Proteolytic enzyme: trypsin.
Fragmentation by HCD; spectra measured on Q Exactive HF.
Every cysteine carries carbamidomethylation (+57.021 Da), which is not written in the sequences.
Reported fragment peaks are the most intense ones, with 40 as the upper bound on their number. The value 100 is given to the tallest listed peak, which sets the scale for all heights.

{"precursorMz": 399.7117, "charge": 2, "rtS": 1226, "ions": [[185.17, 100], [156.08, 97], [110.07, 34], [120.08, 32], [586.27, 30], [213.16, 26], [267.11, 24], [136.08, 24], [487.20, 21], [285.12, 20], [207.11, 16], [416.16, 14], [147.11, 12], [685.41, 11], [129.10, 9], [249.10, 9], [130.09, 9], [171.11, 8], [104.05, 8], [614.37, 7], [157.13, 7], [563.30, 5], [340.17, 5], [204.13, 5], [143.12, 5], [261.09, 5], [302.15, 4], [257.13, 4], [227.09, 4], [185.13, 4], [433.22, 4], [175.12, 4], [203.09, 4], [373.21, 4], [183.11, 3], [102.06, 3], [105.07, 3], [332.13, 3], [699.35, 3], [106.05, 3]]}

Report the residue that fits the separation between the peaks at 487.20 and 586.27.
Here the gap is 99.07, a match for valine (V) with its residue mass of 99.07.

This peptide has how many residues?
The peptide has 7 residues.

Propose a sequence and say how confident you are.
VIVAMEH (confidence 0.99)

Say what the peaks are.
102.06 -> immonium E | 104.05 -> immonium M | 110.07 -> immonium H | 143.12 -> int. VA-CO | 156.08 -> y1 | 171.11 -> int. VA | 185.17 -> a2 | 203.09 -> int. AM | 213.16 -> b2 | 261.09 -> int. ME | 267.11 -> y2-H2O | 285.12 -> y2 | 302.15 -> int. VAM | 332.13 -> int. AME | 416.16 -> y3 | 487.20 -> y4 | 586.27 -> y5 | 699.35 -> y6

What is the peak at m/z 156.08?
The signal at m/z 156.08 corresponds to y1, namely the last residue (H), charge 1+.

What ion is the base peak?
The signal at m/z 185.17 is annotated a2: the first 2 residues (VI), charge 1+, minus CO.

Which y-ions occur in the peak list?
y1, y2, y3, y4, y5 and y6.

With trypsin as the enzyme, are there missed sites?
None were missed.